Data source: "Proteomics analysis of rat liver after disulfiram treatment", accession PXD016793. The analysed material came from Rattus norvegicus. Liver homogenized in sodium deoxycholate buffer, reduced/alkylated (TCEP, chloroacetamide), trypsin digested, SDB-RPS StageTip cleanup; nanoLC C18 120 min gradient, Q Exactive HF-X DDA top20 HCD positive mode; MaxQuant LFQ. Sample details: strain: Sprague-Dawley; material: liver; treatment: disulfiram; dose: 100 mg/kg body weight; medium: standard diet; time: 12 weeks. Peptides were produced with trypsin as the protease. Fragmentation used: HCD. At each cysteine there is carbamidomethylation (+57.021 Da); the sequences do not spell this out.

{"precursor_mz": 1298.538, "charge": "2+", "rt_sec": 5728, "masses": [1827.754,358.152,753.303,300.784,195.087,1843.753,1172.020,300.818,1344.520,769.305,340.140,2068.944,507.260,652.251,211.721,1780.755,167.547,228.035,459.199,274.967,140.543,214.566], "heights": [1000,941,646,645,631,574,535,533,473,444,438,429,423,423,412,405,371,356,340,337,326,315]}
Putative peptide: HGYYMTPCILTNCTDDM[+15.9949]TCVK
Reliability: moderate
Other possibilities: HGYYM[+15.9949]TPCILTNCTDDMTCVK (very weak)
Protein match: 4-trimethylaminobutyraldehyde dehydrogenase (Aldh9a1, Q9JLJ3)
Position in protein: 369-389
Protein's organism: Rattus norvegicus
Neutral mass: 2595.061 Da
Annotated peaks, taking the likeliest candidate: {"507.260": "y4", "1843.753": "y15", "195.087": "b2 +HG", "358.152": "b3 +Y", "652.251": "b5 +YM", "753.303": "b6 +T", "1827.754": "b15", "340.140": "b3-18"}